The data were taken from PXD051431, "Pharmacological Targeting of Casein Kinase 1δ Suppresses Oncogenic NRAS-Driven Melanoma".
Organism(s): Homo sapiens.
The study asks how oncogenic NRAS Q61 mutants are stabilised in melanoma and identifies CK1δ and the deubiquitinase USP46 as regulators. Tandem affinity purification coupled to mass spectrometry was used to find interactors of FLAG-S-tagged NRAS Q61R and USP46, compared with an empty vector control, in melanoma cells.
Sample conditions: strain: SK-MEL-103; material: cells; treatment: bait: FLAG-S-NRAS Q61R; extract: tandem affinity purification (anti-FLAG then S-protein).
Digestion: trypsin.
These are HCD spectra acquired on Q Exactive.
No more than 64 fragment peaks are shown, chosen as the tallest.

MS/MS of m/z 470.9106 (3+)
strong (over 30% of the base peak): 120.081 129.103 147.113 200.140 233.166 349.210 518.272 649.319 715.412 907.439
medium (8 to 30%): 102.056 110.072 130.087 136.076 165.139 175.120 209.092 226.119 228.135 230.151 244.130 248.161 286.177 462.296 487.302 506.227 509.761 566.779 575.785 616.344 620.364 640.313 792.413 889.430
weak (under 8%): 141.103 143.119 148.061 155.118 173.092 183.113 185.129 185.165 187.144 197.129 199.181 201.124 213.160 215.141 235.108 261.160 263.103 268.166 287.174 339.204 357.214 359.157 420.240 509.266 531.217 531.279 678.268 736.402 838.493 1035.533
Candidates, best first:
  LFDKDGDGTITTK 99%
Error: +4.4 ppm
Cleavages seen: 10 of 12
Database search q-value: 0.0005
Protein match: Calmodulin-1 (CALM1, P0DP23)
Protein's organism: Homo sapiens
Neutral mass: 1409.710 Da
Specificity: one end was not made by the enzyme
Peaks accounted for: 147.113: y(1) | 248.161: y(2) | 349.210: y(3) | 462.296: y(4) | 620.364: y(6) | 792.413: y(8) | 907.439: y(9) | 1035.533: y(10) | 518.272: y(10)²⁺ | 575.785: y(11)²⁺ | 649.319: y(12)²⁺ | 261.160: b(2) | 129.103: y(1)-H2O | 130.087: y(1)-NH3 | 230.151: y(2)-H2O | 889.430: y(9)-H2O | 509.266: y(10)-H2O²⁺ | 509.761: y(10)-NH3²⁺ | 566.779: y(11)-H2O²⁺ | 640.313: y(12)-H2O²⁺ | 244.130: b(4)-NH3²⁺ | 233.166: a(2) | 187.144: internal TI-CO | 197.129: internal TI-H2O | 215.141: internal TI | 235.108: internal FD-CO | 263.103: internal FD | 359.157: internal DKD | 506.227: internal FDKD | 120.081: F immonium